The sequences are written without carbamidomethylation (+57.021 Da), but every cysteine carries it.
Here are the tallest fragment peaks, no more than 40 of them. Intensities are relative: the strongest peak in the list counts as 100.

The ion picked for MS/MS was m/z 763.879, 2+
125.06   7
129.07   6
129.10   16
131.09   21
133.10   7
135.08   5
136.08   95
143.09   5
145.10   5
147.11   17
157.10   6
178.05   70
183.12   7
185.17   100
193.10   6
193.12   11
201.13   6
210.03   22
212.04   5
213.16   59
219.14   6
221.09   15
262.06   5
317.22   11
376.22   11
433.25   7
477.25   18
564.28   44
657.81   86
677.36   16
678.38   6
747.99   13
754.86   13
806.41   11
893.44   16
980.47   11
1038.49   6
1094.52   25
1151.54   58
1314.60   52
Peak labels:
147.11 y1 +K
317.22 y3 +GL
477.25 y4 +C
564.28 y5 +S
677.36 y6 +I
806.41 y7 +E
893.44 y8 +S
980.47 y9 +S
1094.52 y11 +GG
1151.54 y12 +G
1314.60 y13 +Y
657.81 y13^2
213.16 b2 +VI
376.22 b3 +Y
433.25 b4 +G
129.10 y1-18
185.17 a2
193.10 int. YG-28
201.13 int. IS
221.09 int. YG
136.08 immonium Y
Putative peptide: VIYGGGSSEISCGLK (confident, 99%)
Chemical formula: C65H107N17O23S; Intensity explained: 75%; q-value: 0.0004; Observed mass: 1525.743 Da; Stretches of unproven order: V1-I2, G13-L14

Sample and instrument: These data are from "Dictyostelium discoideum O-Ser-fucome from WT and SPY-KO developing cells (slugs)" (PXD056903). Species of origin: Dictyostelium discoideum. Recorded for this sample: strain: AX3; genotype: wild type; treatment: immunoprecipitation with anti-O-Ser-fucose antibody; extract: anti-FOS immunoprecipitate. The proteins underwent trypsin digestion. Mass spectrometer Q Exactive Plus, fragmentation HCD.